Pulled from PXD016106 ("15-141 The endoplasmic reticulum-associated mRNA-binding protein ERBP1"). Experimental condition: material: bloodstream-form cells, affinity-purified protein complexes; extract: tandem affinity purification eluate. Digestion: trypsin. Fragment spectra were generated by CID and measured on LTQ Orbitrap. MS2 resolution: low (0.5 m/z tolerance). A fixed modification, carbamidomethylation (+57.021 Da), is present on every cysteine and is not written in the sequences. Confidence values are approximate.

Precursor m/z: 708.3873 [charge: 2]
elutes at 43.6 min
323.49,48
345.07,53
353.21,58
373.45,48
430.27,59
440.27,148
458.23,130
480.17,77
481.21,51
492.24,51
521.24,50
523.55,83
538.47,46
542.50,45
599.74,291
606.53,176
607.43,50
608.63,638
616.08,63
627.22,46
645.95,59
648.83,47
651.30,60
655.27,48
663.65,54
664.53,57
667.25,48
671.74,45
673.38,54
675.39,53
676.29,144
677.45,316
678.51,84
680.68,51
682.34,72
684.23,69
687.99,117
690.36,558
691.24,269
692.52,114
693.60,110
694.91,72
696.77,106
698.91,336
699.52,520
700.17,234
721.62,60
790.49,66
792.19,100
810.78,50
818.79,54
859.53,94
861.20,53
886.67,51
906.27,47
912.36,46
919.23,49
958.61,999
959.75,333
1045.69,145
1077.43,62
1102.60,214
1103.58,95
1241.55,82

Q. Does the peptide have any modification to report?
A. Yes, modified as follows: oxidation on M13.

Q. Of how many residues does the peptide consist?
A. 14 residues long.

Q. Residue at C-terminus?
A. R (arginine).

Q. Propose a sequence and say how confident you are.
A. SILGSPALANAVM[Oxidation]R
Est. probability: 99%

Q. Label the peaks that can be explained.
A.
ion	m/z
y9	958.61
y12^2	608.63
p-H2O^2	699.52
y9 iso1	959.75
y6	677.45
y11	1102.60
y5	606.53
b5-H2O	440.27
y10	1045.69
b5	458.23
y11 iso1	1103.58
y6 iso1	678.51
y10^2	523.55
b13	1241.55
y7	790.49
b8-H2O	721.62
a5	430.27
b4-H2O	353.21
y4	492.24
y5 iso1	607.43

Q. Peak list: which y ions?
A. y4, y5, y6, y7, y9, y10, y11 and y12.

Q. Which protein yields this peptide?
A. U-box domain-containing protein (Tb03.25B21.20, Q57XK6), residues 352 to 365.

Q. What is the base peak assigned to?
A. m/z 958.61 = y9; the last 9 residues (PALANAVMR), charge 1+.